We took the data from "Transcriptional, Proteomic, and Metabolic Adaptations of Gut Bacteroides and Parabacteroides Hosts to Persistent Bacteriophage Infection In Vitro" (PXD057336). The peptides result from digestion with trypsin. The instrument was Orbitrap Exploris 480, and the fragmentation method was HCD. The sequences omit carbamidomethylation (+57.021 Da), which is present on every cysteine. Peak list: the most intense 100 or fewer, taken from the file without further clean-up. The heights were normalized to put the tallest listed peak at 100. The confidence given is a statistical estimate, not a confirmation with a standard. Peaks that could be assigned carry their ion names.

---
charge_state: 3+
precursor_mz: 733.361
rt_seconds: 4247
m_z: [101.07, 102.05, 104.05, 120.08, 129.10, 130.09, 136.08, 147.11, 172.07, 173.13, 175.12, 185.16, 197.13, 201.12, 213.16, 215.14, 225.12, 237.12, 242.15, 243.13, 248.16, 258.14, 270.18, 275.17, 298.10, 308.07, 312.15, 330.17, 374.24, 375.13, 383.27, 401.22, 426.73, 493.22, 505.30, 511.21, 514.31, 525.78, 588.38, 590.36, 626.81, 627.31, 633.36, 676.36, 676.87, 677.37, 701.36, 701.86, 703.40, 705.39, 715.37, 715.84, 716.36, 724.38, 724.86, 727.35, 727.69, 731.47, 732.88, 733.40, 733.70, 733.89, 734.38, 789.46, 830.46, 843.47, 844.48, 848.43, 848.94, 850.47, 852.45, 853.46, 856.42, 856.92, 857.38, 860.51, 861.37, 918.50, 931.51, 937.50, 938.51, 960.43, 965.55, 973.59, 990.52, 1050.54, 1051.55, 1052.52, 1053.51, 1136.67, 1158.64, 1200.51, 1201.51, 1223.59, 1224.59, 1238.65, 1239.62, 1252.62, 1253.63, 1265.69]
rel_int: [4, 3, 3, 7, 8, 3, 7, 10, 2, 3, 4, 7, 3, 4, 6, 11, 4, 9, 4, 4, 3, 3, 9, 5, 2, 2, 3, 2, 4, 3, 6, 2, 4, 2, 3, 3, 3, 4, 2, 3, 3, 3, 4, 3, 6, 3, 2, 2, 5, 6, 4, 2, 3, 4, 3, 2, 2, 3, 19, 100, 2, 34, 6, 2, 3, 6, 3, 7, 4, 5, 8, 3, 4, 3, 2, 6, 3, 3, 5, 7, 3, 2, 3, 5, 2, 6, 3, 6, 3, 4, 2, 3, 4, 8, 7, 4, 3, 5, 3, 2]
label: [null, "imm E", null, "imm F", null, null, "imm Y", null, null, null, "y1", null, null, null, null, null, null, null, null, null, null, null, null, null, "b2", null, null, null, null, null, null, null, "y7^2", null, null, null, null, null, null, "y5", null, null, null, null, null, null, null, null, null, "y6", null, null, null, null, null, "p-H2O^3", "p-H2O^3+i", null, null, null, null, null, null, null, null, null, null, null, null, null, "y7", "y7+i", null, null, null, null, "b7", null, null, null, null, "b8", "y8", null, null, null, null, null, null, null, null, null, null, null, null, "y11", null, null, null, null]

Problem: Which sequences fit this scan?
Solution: CHYEGTLVDGTLFDSSIKR
Est. probability: 90%
Apparently also in the isolation window: ELGNDSFDTLVQK/2 at m/z 733.36, with y1 147.11, b2 243.13, y2 275.17, y3 374.24, y6 703.40, y7 850.47, y8 937.50, y9 1052.52, y11 1223.59